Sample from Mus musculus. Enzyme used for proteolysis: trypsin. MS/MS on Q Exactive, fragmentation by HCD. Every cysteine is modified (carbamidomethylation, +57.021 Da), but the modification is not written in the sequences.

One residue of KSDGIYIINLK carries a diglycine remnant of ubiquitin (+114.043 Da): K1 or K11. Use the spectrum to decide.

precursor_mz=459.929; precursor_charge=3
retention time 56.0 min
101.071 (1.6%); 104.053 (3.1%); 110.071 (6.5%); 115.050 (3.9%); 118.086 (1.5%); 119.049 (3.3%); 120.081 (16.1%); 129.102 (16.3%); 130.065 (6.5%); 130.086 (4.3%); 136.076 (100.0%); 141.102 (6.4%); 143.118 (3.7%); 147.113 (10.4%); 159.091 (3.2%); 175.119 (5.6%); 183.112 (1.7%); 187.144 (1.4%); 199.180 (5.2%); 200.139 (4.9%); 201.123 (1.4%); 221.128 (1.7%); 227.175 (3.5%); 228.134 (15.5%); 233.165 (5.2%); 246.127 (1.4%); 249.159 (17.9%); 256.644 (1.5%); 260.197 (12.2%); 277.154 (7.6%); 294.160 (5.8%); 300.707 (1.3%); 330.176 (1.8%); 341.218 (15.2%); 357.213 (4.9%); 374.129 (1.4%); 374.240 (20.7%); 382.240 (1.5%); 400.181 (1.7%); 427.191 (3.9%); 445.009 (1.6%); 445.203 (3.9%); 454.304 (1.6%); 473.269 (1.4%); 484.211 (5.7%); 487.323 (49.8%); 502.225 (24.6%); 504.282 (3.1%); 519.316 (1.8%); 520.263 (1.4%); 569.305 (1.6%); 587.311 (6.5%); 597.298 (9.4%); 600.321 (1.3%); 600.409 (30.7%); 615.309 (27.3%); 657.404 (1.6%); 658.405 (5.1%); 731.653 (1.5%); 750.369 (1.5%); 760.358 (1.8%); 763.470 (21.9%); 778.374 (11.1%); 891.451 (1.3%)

The signal assigned to y4+ at 487.323, y5+ at 600.409 and b5+ at 615.309 is compatible with K1 and not with K11. The site of modification is K1; the peptide is K[+114.0429]SDGIYIINLK.

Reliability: 0.99
Annotation:
ion	m/z
y1+	147.113
y2+	260.197
y3+	374.240
y4+	487.323
y5+	600.409
y5++	300.707
y6+	763.470
y6++	382.240
b2+	330.176
b3+	445.203
b4+	502.225
b5+	615.309
b6+	778.374
b7+	891.451
y1-H2O+	129.102
y1-NH3+	130.086
y3-NH3+	357.213
b3-H2O+	427.191
b4-H2O+	484.211
b5-H2O+	597.298
b6-H2O+	760.358
a5+	587.311
internal II-CO	199.180
internal IN-CO	200.139
internal II	227.175
internal IN	228.134
internal IY-CO	249.159
internal IY	277.154
internal IIN	341.218
internal IINL	454.304
internal YIIN	504.282
imm Y	136.076